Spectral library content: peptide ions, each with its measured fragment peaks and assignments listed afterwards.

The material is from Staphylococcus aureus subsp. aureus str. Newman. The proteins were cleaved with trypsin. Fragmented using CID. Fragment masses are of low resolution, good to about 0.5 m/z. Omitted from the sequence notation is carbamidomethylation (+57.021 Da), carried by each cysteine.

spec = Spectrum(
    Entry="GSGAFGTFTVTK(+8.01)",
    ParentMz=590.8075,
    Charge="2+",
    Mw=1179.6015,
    peaks={761.50: (100, "y7+"), 581.79: (98, "p-H2O++"), 908.57: (90, "y8+"), 572.81: 31, 420.25: (26, "b5+"), 402.18: (23, "b5-H2O+"), 603.44: (19, "y5+"), 273.14: (19, "b4+"), 907.59: (19, "b10-H2O+"), 890.57: (17, "y8-H2O+"), 704.47: (15, "y6+"), 509.77: 13, 798.63: 13, 245.08: (12, "a4+"), 518.80: (11, "y10++"), 564.01: 11, 760.61: 10, 560.26: (10, "b7-H2O+"), 743.43: (9, "y7-H2O+"), 925.56: (8, "b10+"), 1036.73: (8, "y10+"), 392.19: (7, "a5+"), 456.31: (7, "y4+"), 979.54: (6, "y9+"), 454.70: 6, 459.25: (6, "b6-H2O+"), 707.42: (5, "b8-H2O+"), 375.24: 5, 374.09: 5, 673.59: 5, 256.18: 5, 706.70: 5, 582.49: 5, 703.49: 4, 477.15: 4, 725.42: (4, "b8+"), 1026.57: (4, "b11+"), 227.19: 4, 779.83: 4, 445.81: 4, 184.10: (4, "b3-H2O+"), 1008.55: (3, "b11-H2O+"), 799.51: 3, 561.28: (3, "b7-H2O+ iso1"), 490.36: (3, "y9++"), 677.53: 3, 355.25: (3, "y3+"), 808.49: (3, "b9-H2O+"), 562.43: 3, 578.38: (3, "b7+"), 566.75: 2, 889.48: 2, 255.10: (2, "b4-H2O+"), 555.41: 2, 532.68: 2, 357.21: 2, 542.34: 2, 553.47: 2, 345.20: 2, 689.41: 2, 723.46: 2, 717.48: 2, 567.54: 2, 826.60: 2, 762.45: (2, "y7+ iso1"), 954.58: 2, 641.76: 2, 903.58: 2, 333.08: 2, 620.55: 2, 733.55: 2, 489.43: 2, 526.41: 2, 568.63: 2, 788.57: 2, 441.28: 2, 347.22: 2, 902.59: 2, 210.15: 1, 946.69: 1, 202.07: 1, 517.39: 1, 790.18: 1, 832.45: 1, 829.53: 1, 579.24: 1, 304.18: 1, 646.43: 1, 228.08: 1, 385.23: 1, 403.37: (1, "b5-H2O+ iso1"), 533.64: 1, 741.88: 1, 382.37: 1, 481.24: 1, 495.26: 1, 678.44: 1, 419.34: 1, 791.11: 1, 702.41: 1}
)
Assignment confidence: firm, 99%